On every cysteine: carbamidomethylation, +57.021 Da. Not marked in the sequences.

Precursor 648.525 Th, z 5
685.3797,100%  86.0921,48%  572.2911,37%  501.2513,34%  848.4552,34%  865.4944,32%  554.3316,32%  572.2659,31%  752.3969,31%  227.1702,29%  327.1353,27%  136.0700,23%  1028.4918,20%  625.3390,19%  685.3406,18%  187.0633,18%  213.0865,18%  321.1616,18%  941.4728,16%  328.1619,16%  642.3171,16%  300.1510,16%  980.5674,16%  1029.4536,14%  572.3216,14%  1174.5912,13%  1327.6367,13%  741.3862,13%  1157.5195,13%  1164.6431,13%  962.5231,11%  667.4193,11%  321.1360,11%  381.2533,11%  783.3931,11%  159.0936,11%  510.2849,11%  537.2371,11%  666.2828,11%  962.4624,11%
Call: LLAAGQLADALSQFHAAVDGDPDNYIAYYR
Estimated confidence: 0.60
Lower-ranked matches: none of these, 0.40
Annotated peaks: 685.3797 is y5, 572.2911 is y4, 501.2513 is y3, 848.4552 is y6, 554.3316 is b6, 327.1353 is internal PDN, 321.1616 is y2-NH3, 328.1619 is internal AAGQ, 1157.5195 is y9-NH3, 667.4193 is b7, 962.4624 is y7

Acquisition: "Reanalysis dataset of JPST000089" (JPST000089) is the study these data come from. Organism(s): Homo sapiens. Recorded for this sample: strain: TIG-120; material: dermal fibroblast cells. Protein cleavage by trypsin. The spectra were recorded on TripleTOF 5600.